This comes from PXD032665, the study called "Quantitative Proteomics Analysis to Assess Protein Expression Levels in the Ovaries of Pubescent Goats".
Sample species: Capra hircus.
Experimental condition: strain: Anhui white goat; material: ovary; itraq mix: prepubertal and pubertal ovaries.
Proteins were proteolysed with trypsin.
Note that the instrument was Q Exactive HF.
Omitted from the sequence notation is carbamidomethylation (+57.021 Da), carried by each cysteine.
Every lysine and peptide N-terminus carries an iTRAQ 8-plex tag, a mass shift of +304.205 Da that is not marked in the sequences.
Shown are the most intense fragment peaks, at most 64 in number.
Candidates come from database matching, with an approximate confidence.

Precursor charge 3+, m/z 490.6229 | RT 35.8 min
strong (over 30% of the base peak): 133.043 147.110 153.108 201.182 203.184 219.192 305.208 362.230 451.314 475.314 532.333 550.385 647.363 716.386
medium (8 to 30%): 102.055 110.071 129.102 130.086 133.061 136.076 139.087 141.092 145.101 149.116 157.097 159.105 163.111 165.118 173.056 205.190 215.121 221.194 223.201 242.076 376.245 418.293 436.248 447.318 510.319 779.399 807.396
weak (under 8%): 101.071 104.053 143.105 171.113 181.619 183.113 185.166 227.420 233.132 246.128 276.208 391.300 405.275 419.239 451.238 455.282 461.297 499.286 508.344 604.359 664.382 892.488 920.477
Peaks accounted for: immonium C(cam) (133.04), cleaved tag (305.21), b1 (362.23), a2 (447.32), y1 (451.31), b2 (475.31), b3 (532.33), y2 (550.39), b4 (647.36), a5 (779.40), b5 (807.40), b6 (920.48)
Interpretation: GLGDCLVK
Match confidence: secure
Chemical formula: C50[13C]14H112N16[15N]2O18S
Monoisotopic mass: 1468.8533 Da
Explained intensity: 40%
Precursor neutral mass: 1468.847 Da